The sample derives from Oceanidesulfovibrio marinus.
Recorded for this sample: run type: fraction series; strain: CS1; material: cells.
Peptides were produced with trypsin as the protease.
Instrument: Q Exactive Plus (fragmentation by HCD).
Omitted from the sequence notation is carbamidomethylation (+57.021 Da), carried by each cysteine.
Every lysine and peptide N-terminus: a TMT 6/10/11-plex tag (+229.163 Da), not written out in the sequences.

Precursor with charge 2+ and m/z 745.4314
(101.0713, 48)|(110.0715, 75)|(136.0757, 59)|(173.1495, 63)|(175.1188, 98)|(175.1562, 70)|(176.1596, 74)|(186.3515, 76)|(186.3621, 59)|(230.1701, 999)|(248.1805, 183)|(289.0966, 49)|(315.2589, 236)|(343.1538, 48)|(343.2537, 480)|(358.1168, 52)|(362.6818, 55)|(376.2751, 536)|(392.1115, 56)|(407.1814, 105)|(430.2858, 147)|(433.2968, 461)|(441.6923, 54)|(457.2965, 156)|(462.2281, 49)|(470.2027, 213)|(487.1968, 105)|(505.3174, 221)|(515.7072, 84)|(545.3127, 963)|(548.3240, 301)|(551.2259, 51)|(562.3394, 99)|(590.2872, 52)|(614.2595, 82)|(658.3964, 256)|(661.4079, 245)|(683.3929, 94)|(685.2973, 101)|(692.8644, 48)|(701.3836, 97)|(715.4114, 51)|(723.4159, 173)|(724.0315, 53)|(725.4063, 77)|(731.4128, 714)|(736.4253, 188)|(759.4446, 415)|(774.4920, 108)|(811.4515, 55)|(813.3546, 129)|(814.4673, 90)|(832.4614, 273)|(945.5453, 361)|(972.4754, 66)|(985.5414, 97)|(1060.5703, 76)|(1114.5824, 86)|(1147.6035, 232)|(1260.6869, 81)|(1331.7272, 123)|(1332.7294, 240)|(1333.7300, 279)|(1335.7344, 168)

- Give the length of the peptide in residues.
  The peptide has 9 residues.

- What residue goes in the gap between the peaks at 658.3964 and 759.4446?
  Delta = 101.0482; match: threonine (T) (residue mass 101.0477).

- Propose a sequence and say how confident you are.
  LSDITPEEK
ID confidence: 99%
Next best: n/a

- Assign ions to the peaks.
  y1 +K = 376.2751, y2 +E = 505.3174, y4 +PE = 731.4128, y5 +T = 832.4614, y6 +I = 945.5453, y7 +D = 1060.5703, y8 +S = 1147.6035, b1 +L = 343.2537, b2 +S = 430.2858, b3 +D = 545.3127, b4 +I = 658.3964, b5 +T = 759.4446, b7 +PE = 985.5414, b8 +E = 1114.5824, a1 = 315.2589, prec-H2O++ = 736.4253, cleaved tag = 230.1701

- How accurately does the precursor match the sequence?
  The computed m/z is 745.4293; the error is therefore +2.8 ppm.